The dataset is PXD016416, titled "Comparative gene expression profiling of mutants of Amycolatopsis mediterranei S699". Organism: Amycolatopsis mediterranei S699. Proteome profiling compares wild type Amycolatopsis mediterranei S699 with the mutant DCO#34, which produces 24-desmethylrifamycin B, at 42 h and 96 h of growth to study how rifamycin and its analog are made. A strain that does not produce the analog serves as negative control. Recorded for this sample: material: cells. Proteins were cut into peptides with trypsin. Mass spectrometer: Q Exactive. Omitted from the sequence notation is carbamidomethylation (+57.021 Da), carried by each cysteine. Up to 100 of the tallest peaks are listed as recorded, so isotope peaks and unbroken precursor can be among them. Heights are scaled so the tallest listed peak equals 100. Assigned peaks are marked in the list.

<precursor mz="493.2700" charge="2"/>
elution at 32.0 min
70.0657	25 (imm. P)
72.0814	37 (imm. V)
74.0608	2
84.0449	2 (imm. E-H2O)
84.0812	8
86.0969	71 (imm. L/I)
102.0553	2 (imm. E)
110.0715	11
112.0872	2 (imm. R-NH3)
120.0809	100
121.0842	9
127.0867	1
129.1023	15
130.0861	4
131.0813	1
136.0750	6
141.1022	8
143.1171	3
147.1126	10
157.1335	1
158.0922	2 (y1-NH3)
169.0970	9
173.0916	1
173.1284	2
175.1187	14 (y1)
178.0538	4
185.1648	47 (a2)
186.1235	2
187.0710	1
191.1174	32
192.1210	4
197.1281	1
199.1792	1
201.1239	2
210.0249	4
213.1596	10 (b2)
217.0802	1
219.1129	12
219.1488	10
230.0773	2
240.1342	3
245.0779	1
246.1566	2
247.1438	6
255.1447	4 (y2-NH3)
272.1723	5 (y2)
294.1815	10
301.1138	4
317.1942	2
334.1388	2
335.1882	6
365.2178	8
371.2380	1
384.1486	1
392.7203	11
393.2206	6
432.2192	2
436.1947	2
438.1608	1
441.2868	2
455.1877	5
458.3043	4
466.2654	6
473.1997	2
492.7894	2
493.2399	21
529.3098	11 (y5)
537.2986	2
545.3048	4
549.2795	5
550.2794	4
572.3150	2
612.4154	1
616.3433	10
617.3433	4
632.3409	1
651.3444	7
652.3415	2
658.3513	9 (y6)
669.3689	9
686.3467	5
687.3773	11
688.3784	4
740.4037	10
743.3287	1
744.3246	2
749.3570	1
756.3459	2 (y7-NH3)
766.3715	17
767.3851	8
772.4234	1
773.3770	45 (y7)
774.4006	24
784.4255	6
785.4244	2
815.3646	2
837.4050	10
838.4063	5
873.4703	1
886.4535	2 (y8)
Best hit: VIDESGIPR
Probability: 0.99
Close rivals: none found
Molecular formula: C42H72N12O15
Calculated mass: 984.5240 Da
Precursor mass error: +1.5 ppm
Bonds covered: 6 of 8
Species: Amycolatopsis mediterranei
Stretches of unproven order: S5-I7
Likely also present: FADNATAFK (2+, m/z 492.74): y1 147.1126, b2 219.1129, y2 294.1815, b3 334.1388, y3 365.2178, y4 466.2654, y5 537.2986, y6 651.3444, y7 766.3715, y8 837.4050